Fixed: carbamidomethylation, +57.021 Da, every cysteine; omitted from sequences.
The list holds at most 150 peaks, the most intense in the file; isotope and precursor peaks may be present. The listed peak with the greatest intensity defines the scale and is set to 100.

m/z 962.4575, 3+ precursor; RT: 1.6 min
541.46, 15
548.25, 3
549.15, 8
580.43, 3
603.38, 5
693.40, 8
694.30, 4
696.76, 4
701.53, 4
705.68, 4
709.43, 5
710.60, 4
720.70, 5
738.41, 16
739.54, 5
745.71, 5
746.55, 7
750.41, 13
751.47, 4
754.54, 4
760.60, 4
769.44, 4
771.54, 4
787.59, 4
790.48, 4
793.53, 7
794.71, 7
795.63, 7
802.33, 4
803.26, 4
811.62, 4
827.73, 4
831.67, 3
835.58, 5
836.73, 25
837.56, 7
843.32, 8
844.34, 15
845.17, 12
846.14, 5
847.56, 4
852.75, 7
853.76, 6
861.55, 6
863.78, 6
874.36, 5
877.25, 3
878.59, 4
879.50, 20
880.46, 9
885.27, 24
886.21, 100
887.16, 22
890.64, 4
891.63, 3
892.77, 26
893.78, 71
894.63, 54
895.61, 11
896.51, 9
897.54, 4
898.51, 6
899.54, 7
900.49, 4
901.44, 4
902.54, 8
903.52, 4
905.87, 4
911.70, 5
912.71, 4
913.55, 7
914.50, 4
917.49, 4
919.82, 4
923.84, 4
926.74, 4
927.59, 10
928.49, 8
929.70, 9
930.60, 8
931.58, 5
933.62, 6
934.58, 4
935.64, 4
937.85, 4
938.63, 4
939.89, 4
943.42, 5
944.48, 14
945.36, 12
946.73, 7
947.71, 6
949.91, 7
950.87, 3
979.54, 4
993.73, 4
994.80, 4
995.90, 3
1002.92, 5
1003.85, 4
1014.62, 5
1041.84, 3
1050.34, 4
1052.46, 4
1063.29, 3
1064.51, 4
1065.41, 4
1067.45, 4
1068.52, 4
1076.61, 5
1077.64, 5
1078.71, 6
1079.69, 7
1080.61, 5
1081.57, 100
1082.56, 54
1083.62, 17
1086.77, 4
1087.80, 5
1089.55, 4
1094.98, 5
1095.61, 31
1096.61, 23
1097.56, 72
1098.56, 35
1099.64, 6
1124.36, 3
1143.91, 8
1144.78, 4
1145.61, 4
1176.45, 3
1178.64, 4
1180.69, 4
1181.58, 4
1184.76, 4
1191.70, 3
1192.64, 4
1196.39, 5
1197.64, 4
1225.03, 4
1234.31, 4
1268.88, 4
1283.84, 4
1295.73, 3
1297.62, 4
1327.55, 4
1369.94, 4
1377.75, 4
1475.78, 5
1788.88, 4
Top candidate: TAEDYLGEPVTEAVITVP(ox)AYFNDAQR
Match confidence: 35%
Also possible: another sequence or form, probability 65%
Precursor neutral mass: 2884.351 Da
Assigned peaks: 580.43 (b5), 603.38 (y5), 693.40 (b6), 694.30 (b6 isotope), 738.41 (b14 2+), 750.41 (y6 or b7), 836.73 (b16-H2O 2+), 879.50 (b8), 880.46 (b8 isotope), 886.21 (b17-H2O 2+), 913.55 (y7), 914.50 (y7 isotope), 1097.56 (y9), 1098.56 (y9 isotope), 1297.62 (y11), 1475.78 (b14), 1788.88 (b17)

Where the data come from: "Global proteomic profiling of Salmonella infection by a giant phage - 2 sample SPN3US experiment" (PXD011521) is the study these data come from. enzyme=trypsin. The data come from LTQ Orbitrap Velos. Low-resolution MS/MS; allow 0.5 m/z on fragment masses.